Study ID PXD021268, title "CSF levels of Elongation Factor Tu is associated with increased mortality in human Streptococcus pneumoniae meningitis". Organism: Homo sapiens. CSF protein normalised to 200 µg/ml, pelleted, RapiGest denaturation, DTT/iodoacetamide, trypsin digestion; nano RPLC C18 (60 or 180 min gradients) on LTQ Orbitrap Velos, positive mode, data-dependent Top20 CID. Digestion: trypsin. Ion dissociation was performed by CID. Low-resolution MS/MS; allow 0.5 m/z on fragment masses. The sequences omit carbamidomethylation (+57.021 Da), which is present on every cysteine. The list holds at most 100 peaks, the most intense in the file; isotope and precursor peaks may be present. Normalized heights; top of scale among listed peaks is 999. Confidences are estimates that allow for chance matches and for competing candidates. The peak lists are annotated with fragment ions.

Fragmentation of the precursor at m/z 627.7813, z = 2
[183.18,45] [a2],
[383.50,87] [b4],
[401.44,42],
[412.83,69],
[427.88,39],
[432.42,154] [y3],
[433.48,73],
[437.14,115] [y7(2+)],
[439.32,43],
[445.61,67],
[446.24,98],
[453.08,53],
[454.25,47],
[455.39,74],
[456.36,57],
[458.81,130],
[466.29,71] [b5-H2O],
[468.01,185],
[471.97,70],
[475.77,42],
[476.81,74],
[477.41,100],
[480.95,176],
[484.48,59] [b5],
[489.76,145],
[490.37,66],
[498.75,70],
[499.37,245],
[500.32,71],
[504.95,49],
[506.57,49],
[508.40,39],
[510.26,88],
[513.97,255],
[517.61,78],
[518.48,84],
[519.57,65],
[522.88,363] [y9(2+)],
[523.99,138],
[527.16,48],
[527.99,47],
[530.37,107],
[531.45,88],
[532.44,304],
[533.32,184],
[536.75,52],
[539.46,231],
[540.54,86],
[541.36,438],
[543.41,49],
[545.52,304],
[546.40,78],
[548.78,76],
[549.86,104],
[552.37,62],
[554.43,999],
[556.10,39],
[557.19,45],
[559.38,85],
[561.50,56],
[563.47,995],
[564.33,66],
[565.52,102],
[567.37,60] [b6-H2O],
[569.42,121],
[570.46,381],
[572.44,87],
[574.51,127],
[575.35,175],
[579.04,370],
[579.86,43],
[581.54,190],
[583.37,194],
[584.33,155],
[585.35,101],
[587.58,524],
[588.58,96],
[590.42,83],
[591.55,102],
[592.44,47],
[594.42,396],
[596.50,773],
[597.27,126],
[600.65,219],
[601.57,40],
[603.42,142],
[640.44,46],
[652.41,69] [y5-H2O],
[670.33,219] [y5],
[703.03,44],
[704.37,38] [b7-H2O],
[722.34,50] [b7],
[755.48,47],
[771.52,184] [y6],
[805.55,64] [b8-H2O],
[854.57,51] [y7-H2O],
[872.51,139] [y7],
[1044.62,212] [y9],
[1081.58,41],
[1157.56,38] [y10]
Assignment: PLGDTTHTCPR
Certainty: 99%
Other contenders: none
Precursor error: -27.3 ppm; Share of listed intensity explained: 14%; Bonds covered: 7 of 10; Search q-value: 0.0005; From protein: Immunoglobulin heavy constant gamma 3 (IGHG3, P01860); Position in protein: 103-113; Species: Homo sapiens